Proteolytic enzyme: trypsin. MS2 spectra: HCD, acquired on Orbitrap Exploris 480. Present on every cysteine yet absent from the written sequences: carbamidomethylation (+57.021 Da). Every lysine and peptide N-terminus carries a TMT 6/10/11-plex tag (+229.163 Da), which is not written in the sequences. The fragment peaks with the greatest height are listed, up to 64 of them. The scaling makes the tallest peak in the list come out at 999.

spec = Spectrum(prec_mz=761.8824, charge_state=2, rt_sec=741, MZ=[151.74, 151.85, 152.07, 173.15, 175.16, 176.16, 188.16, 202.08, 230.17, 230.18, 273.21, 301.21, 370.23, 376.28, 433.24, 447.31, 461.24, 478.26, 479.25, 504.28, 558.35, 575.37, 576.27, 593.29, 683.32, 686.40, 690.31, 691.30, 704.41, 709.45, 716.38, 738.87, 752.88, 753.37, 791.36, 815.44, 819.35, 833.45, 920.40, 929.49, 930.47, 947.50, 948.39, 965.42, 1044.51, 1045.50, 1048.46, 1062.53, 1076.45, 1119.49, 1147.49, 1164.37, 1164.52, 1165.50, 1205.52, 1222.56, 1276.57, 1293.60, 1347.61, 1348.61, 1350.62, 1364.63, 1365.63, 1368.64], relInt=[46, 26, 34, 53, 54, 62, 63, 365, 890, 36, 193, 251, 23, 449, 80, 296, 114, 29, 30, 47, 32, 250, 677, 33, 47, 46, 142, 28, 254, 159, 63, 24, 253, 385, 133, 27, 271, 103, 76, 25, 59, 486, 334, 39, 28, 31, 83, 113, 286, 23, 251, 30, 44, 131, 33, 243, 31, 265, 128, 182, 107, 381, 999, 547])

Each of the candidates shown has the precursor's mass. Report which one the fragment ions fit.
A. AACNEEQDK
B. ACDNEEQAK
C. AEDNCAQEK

Option: B; peptide: ACDNEEQAK. Matched b and y fragment ions: 5 for A, 16 for B and 6 for C.

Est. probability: 0.99
Ions assigned:
ion	m/z
whole tag	230.17
a(1)	273.21
b(1)	301.21
y(1)	376.28
a(2)	433.24
y(2)	447.31
b(2)	461.24
y(3)-17	558.35
y(3)	575.37
b(3)	576.27
y(4)-18	686.40
b(4)	690.31
y(4)	704.41
p-18^2	752.88
p-17^2	753.37
a(5)	791.36
y(5)-18	815.44
b(5)	819.35
y(5)	833.45
a(6)	920.40
y(6)-18	929.49
y(6)-17	930.47
y(6)	947.50
b(6)	948.39
y(7)-18	1044.51
y(7)-17	1045.50
a(7)	1048.46
y(7)	1062.53
b(7)	1076.45
a(8)	1119.49
b(8)	1147.49
y(8)	1222.56